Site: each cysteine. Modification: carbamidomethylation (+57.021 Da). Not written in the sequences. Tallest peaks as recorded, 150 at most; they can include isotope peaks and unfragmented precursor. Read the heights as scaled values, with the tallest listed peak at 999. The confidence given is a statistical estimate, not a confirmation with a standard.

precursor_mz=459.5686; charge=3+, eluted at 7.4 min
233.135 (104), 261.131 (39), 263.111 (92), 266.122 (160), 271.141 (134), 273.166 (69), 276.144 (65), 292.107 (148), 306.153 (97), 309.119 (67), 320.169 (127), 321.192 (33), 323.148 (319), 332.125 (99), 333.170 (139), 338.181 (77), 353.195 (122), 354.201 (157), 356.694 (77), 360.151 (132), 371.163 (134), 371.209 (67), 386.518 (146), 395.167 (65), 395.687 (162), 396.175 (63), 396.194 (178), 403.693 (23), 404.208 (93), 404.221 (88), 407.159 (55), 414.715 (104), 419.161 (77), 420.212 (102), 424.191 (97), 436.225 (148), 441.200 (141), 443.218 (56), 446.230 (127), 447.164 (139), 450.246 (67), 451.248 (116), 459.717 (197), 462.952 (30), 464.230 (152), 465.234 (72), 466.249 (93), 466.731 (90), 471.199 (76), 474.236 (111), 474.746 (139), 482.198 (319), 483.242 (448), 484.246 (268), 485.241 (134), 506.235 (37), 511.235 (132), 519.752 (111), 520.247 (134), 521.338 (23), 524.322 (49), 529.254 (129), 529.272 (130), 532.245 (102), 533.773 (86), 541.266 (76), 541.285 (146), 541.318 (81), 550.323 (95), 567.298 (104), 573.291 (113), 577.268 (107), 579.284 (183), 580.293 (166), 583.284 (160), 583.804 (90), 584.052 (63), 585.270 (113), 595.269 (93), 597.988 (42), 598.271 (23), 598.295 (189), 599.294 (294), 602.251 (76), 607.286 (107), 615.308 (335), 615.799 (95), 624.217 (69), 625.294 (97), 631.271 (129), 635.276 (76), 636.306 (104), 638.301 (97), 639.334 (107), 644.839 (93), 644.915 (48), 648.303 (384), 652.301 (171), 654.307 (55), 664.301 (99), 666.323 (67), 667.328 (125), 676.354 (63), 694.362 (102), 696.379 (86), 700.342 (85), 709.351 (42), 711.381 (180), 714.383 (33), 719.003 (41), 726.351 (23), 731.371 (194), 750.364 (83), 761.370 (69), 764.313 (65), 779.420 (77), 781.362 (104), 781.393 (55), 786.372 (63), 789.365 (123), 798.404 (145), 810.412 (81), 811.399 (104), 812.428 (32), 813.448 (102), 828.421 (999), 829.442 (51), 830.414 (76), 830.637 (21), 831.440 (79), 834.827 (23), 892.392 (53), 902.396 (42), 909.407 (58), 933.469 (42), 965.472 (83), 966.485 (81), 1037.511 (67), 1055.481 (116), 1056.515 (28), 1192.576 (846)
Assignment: AIHQESIGHQEK [very high]
Molecular formula: C58H93N19O20
Precursor mass error: -0.3 ppm
Backbone bonds with an ion: 8 of 11
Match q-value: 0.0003
Precursor neutral mass: 1375.684 Da
Residues the ladder does not order: A1-I2, H3-Q4, Q10-E11
Labelled peaks:
y3 +QEK	404.21
y4 +H	541.27
y4^2+	271.14
y5 +G	598.30
y6 +I	711.38
y7 +S	798.40
y8^2+ +E	464.23
y10 +HQ	1192.58
b4	450.25
b5 +E	579.28
b6 +S	666.32
b7 +I	779.42
b11^2+	615.80
y6-NH3	694.36
y7-NH3	781.39
y9-H2O	1037.51
y9-NH3^2+	519.75
b6-H2O	648.30
b11-NH3^2+	607.29
internal GHQ	323.15
internal HQE	395.17
internal HQES	482.20

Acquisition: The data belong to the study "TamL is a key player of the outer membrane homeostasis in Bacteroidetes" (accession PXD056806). The analysed material came from Flavobacterium johnsoniae. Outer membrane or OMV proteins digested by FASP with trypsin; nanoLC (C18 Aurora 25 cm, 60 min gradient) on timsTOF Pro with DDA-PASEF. Conditions of this sample: medium: CYE medium. The peptides come from proteins digested with trypsin. Tandem mass spectra were obtained on timsTOF Pro.